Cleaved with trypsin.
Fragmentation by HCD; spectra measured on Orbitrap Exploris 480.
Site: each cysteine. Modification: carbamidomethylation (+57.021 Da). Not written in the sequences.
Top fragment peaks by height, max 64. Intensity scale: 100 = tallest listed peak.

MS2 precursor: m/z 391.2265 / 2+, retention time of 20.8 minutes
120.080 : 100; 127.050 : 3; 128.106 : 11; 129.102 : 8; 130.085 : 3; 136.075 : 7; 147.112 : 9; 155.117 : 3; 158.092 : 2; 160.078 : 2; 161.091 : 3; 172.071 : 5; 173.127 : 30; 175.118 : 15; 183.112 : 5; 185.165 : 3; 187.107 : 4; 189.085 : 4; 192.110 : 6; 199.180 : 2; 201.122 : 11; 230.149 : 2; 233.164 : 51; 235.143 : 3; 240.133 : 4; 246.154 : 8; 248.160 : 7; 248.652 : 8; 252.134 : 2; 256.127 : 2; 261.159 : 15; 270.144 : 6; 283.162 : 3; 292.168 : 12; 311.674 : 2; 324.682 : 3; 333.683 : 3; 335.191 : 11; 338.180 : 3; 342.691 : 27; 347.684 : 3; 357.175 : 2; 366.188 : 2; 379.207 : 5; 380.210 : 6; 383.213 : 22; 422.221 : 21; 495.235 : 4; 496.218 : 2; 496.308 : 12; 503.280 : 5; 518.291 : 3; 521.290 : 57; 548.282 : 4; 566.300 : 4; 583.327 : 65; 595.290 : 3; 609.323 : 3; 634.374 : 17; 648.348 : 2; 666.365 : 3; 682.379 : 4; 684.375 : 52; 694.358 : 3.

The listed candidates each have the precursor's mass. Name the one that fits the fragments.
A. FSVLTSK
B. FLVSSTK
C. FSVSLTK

B = FLVSSTK. b and y ions matched: 3 for A, 7 for B and 3 for C.

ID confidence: confident, 99%
Assignments: 120.080 imm F, 129.102 y1-H2O, 130.085 y1-NH3, 147.112 y1, 161.091 internal-ST-CO, 187.107 internal-VS, 189.085 internal-ST, 230.149 y2-H2O, 233.164 a2, 248.160 y2, 261.159 b2, 335.191 y3, 422.221 y4, 503.280 y5-H2O, 521.290 y5, 634.374 y6